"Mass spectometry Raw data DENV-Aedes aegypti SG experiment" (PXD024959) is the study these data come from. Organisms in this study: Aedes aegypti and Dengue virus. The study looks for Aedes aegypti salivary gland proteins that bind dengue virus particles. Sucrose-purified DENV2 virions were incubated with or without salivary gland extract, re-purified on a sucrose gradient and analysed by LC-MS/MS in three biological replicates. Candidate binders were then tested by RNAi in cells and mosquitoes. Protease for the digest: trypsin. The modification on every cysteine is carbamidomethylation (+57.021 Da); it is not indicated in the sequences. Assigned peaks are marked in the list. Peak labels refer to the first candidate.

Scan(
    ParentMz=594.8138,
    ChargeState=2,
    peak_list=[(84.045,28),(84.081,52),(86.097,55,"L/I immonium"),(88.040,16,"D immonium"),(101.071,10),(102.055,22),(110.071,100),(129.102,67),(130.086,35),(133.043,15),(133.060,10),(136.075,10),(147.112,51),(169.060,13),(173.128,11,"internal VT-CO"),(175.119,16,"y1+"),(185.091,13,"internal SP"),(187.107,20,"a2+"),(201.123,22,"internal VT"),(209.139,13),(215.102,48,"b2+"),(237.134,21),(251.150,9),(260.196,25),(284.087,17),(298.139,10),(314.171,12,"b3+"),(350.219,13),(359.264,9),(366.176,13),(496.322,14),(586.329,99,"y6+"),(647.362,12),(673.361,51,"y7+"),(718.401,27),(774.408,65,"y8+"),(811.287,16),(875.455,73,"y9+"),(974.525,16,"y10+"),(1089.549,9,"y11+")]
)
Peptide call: VDVTTSPGLSGR
Estimated confidence: very high
Modifications: none
Error: -1.3 ppm
Neutral mass: 1187.613 Da
Stretches of unproven order: P7-G11